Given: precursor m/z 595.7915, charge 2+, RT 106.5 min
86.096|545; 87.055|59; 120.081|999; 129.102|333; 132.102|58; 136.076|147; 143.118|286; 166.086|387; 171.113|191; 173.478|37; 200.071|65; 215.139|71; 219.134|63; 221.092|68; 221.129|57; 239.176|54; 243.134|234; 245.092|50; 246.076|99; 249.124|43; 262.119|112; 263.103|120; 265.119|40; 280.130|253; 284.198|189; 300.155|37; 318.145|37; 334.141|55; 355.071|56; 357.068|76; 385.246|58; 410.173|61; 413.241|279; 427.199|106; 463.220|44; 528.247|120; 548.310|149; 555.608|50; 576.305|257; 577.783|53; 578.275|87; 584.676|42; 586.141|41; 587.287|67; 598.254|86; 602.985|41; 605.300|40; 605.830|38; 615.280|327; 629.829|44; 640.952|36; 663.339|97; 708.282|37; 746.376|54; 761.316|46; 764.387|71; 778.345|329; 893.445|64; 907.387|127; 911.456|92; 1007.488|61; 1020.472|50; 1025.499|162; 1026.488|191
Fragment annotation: y1 = 166.086; y2 = 280.130; y3 = 427.199; y4 = 528.247; y5 = 615.280; y6 = 778.345; y7 = 907.387; y8 = 1020.472; b2 = 171.113; b3 = 284.198; b4 = 413.241; b5 = 576.305; b6 = 663.339; b7 = 764.387; b8 = 911.456; b9 = 1025.499; y2-H2O = 262.119; y2-NH3 = 263.103; y3-NH3 = 410.173; y5-NH3 = 598.254; y6-NH3 = 761.316; b7-H2O = 746.376; b8-H2O = 893.445; b9-H2O = 1007.488; a2 = 143.118; a4 = 385.246; a5 = 548.310; int. LE-CO = 215.139; int. TF-CO = 221.129; int. LE = 243.134; int. TF = 249.124; imm(L/I) = 86.096; imm(N) = 87.055; imm(F) = 120.081; imm(Y) = 136.076
Hits:
1) GLLEYSTFNF [99%]
Mods: none
Theoretical neutral mass: 1189.5655 Da
Matched intensity: 76%
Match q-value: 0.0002
Protein: Protein AF1q (MLLT11, Q13015)
Protein positions: 65-74
Protein's organism: Homo sapiens

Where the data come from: Taxonomy: Homo sapiens. The sample: run type: fraction series; strain: SK-N-MC expressing HLA-A*02:01; material: cells; health: Ewing sarcoma; treatment: interferon gamma; dose: 100 IU/mL; time: 24 h; extract: HLA class I peptides (bb7.2 immunoprecipitation); fraction: 6. Protease treatment was omitted before the peptides were measured. Acquisition details: instrument Orbitrap Fusion, fragmentation HCD.